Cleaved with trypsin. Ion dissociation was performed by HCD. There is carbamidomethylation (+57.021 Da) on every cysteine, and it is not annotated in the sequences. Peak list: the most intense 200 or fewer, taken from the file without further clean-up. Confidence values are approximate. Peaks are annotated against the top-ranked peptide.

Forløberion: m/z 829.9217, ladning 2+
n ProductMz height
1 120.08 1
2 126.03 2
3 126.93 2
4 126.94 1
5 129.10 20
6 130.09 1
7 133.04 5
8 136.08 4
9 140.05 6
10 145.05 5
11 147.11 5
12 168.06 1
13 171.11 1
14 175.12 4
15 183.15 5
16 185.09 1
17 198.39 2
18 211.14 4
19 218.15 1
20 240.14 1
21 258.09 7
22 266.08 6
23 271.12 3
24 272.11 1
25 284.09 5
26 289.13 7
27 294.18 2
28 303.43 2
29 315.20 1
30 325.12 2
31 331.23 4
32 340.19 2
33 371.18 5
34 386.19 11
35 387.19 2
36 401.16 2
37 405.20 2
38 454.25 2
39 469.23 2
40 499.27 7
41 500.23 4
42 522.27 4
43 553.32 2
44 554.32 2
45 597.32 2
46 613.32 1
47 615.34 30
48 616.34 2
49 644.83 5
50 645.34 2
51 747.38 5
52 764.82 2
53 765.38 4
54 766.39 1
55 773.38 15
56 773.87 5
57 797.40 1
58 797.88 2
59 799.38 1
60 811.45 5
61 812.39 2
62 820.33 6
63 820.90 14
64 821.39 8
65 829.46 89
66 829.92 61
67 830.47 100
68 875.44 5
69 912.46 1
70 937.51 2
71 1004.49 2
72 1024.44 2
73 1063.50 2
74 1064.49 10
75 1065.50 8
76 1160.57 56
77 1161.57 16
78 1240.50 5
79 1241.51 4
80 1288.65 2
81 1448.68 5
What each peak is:
175.12  y1
522.27  y4
747.38  y6
875.44  y8
1160.57  y11
644.83  y12^2
773.38  y14^2
211.14  b2
371.18  b3
499.27  b4
912.46  b9
183.15  a2
829.92  precursor^2
386.19  int. PCK
133.04  Imm-C(cam)
136.08  Imm-Y
387.19  int. PCK+i
773.87  y14^2+i
1161.57  y11+i
Best match: LPCKPSTGAPQPSYR (high)
Modified residues: only the fixed ones
Monoisotopic mass: 1657.8246 Da
Precursor error: +2.5 ppm
Explained intensity: 34%
Cleavages seen: 8 of 14
Order not shown by the fragments: P5-T7, G8-A9, P10-Q11, P12-Y14